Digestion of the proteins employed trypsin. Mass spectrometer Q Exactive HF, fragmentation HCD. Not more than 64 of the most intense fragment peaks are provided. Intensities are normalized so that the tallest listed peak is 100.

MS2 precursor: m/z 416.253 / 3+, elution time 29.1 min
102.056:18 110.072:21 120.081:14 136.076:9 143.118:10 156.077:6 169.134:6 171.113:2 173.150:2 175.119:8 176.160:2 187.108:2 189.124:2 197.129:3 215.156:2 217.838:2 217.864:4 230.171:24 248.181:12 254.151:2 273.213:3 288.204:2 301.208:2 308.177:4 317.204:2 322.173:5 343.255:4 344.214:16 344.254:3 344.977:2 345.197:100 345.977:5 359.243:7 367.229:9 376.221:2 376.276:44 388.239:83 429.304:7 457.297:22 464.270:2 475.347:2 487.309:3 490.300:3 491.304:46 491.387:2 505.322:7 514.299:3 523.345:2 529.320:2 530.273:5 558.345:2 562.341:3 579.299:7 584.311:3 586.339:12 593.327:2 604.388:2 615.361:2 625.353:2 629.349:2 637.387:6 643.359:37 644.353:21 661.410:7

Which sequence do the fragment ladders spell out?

The 3+ precursor at m/z 416.253 corresponds to a neutral mass of 1245.737 Da.

Series: y; read from: C-terminus; start: water plus a proton (19.018):
y1 376.276: +357.258 = K(+229.16)
y2 491.304: +115.028 = D
y3 604.388: +113.084 = L/I
y4 661.410: +57.022 = G
Subtracting the last y ion from MH+: 585.33 = residues not identified by this step

Starting from a proton (1.007), the b series reads from the N-terminus:
b1 344.214: +343.207 = N with the terminal +229.16
b2 457.297: +113.083 = L/I
b3 586.339: +129.042 = E
b4 643.359: +57.020 = G
Last b ion to whole peptide (MH+, less water): 585.37 = residues not identified by this step

Peptide match [+229.1629]-NIEGIDK[+229.1629]; calc. mass 1245.733 Da. The steps do not tell L from I, so the letters chosen there are not shown by the ladders.

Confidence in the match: secure
What each peak is: imm. E (102.056); intact tag (230.171); b1 (344.214); y1 (376.276); a2 (429.304); b2 (457.297); y2 (491.304); a3 (558.345); b3 (586.339); y3 (604.388); b4-H2O (625.353); b4 (643.359); y4 (661.410)